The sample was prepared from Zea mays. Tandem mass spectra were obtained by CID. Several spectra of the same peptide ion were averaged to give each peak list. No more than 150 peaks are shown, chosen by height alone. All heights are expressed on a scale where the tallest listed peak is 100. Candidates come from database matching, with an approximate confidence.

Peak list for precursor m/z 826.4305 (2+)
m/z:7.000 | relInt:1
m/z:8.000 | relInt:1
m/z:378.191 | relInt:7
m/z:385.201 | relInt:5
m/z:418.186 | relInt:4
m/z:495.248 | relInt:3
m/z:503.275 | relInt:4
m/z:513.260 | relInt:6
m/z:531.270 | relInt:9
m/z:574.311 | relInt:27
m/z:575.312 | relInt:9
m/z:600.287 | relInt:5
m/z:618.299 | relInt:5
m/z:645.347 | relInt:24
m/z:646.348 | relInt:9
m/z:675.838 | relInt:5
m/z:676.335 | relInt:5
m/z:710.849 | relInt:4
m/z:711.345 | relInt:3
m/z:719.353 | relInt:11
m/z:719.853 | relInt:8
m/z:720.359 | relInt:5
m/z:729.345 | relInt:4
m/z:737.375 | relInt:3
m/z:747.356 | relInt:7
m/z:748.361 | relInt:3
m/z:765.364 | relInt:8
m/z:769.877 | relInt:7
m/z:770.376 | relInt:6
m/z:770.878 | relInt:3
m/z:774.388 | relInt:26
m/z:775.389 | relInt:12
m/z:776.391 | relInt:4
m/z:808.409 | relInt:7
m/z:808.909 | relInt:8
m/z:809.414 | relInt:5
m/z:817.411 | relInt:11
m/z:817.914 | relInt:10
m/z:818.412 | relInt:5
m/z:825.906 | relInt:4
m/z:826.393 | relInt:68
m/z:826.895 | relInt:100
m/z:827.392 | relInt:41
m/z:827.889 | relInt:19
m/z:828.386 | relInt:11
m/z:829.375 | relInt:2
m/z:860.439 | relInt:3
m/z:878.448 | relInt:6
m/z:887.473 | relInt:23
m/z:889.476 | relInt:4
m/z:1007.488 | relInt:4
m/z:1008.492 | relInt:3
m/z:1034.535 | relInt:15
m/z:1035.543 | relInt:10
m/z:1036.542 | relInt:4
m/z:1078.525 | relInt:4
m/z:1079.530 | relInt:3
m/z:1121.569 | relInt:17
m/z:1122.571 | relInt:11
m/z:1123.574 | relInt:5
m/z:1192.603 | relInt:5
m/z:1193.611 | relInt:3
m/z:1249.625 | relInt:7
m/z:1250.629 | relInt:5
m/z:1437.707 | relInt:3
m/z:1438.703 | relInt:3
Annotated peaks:
378.19  y4
385.20  b4-H2O
503.28  a6
513.26  b6-H2O
531.27  b6
574.31  y6
575.31  y6 13C
600.29  b7-H2O
618.30  b7
645.35  y7
646.35  y7 13C
675.84  y14 2+
676.34  y14 2+ 13C
719.35  y15 2+
719.85  y15 2+ 13C
720.36  y15 2+ 13C2
737.38  a8
747.36  b8-H2O
748.36  b8-H2O 13C
765.36  b8
769.88  y16 2+
770.38  y16 2+ 13C
770.88  y16 2+ 13C2
774.39  y8
775.39  y8 13C
776.39  y8 13C2
817.41  parent-H2O 2+
817.91  parent-H2O 2+ 13C
818.41  parent-H2O 2+ 13C2
860.44  b9-H2O
878.45  b9
887.47  y9
1007.49  b10
1008.49  b10 13C
1034.54  y10
1035.54  y10 13C
1036.54  y10 13C2
1078.53  b11
1079.53  b11 13C
1121.57  y11
1122.57  y11 13C
1123.57  y11 13C2
1192.60  y12
1193.61  y12 13C
1249.63  y13
1250.63  y13 13C
1437.71  y15
1438.70  y15 13C
Candidates:
* ITSTGASFLEAPVSGSK: secure, 99%
PTMs: none | Theoretical neutral mass: 1650.8465 Da | Explained intensity: 57% | Residues the ladder does not order: P12-V13, S14-K17